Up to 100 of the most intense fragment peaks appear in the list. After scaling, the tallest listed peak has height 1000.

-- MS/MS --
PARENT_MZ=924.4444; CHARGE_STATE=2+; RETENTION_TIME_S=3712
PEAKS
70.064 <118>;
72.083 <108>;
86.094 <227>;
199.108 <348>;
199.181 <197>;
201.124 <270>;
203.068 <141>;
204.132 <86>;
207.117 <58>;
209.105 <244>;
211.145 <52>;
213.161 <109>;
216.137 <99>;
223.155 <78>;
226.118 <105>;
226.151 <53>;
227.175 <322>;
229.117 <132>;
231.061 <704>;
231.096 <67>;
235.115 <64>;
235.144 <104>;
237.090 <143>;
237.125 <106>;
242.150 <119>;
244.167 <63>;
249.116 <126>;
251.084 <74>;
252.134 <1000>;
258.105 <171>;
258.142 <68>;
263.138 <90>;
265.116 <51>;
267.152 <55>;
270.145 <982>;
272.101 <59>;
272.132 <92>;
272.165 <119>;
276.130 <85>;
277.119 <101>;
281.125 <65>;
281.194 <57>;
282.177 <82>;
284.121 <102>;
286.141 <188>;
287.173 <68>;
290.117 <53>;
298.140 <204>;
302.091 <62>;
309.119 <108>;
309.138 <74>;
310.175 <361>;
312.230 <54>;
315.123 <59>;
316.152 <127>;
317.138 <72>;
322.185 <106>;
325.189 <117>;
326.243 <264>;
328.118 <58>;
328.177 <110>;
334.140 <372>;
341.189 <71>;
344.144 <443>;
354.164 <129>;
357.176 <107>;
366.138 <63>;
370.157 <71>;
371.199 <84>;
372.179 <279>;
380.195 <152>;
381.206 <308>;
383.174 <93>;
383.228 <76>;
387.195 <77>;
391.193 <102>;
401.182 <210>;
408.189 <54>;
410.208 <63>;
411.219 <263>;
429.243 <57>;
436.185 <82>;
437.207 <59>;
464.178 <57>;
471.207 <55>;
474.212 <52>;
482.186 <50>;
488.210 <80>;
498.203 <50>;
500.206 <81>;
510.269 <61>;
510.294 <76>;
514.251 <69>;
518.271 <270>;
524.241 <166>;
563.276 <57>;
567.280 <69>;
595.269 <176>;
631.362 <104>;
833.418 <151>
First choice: DDLPTAMSALSDLHAYK
Match probability: 75%
Other contenders: none of these (confidence 25%)
Observed mass: 1846.874 Da
Labelled peaks: y2 (310.175), y4 (518.271), y5 (631.362), y7 (833.418), b2 (231.061), b3 (344.144), b5-H2O (524.241), b6-H2O (595.269), a2 (203.068), a3 (316.152), int PTA-H2O (252.134), int PTA (270.145), int AMS (290.117), int LHA (322.185), int LPTA (383.228), int PTAM (401.182), Imm-P (70.064), Imm-L/I (86.094)

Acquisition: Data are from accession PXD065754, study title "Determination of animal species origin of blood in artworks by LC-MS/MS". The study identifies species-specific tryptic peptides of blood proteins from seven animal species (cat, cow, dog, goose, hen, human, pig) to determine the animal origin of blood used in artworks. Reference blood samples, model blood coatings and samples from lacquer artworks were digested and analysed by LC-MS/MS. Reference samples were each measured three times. Tryptic digestion (2 h, 25 °C, 50 mM NH4HCO3), C18 cleanup, dried; nanoLC on PepMap C18 trap and analytical column, formic acid water/acetonitrile gradient, ESI-Q-TOF MS/MS in positive mode, data-dependent top-10 fragmentation. Experimental condition: extract: tryptic peptide digest. Proteolysis was carried out with trypsin. Data acquired on timsTOF HT.